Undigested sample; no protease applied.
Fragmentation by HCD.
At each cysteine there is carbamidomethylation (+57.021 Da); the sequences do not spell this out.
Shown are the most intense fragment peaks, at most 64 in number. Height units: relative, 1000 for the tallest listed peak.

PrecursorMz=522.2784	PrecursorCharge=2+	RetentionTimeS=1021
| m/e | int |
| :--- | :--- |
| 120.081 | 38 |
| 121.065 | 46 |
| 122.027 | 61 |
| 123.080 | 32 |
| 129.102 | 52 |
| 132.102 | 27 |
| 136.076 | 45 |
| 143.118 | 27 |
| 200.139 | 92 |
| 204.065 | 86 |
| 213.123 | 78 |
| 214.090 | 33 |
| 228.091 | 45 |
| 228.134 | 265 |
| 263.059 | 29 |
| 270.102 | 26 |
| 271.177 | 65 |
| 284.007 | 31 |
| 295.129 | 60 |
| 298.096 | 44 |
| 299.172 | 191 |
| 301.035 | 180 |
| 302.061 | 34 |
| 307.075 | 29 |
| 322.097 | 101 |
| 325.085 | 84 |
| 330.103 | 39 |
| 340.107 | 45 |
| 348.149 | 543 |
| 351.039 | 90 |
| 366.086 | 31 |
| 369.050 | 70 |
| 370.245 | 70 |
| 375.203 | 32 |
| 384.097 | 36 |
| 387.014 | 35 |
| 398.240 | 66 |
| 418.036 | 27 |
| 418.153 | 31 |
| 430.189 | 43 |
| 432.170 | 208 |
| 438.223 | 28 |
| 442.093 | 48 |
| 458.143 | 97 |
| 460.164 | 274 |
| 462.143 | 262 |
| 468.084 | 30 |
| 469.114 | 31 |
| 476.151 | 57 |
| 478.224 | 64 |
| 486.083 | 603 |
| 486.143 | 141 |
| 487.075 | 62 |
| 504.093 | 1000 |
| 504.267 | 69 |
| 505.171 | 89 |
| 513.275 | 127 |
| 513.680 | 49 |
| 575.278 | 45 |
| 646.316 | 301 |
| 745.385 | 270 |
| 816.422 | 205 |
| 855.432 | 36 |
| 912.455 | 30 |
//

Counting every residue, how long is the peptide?
Residue count: 11.

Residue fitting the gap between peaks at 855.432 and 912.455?
The match is glycine (G): gap 57.023, residue mass 57.021.

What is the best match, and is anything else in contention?
GGLAVARDDGL
Conf.: 0.99

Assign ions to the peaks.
{"y1": 132.102, "y5": 575.278, "y6": 646.316, "y7": 745.385, "y8": 816.422, "b3": 228.134, "b4": 299.172, "b5": 398.240, "b9": 855.432, "b10": 912.455, "a3": 200.139, "a4": 271.177, "a5": 370.245, "precursor-18(2+)": 513.275}

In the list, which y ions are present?
y1, y5, y6, y7 and y8.

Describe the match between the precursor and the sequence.
Referenced to the computed m/z of 522.2776, the error is +1.5 ppm.

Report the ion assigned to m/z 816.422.
At m/z 816.422 the ion is y8, which denotes the last 8 residues (AVARDDGL), charge 1+.

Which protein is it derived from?
Transgelin-2 (TAGLN2, P37802), residues 133 to 143.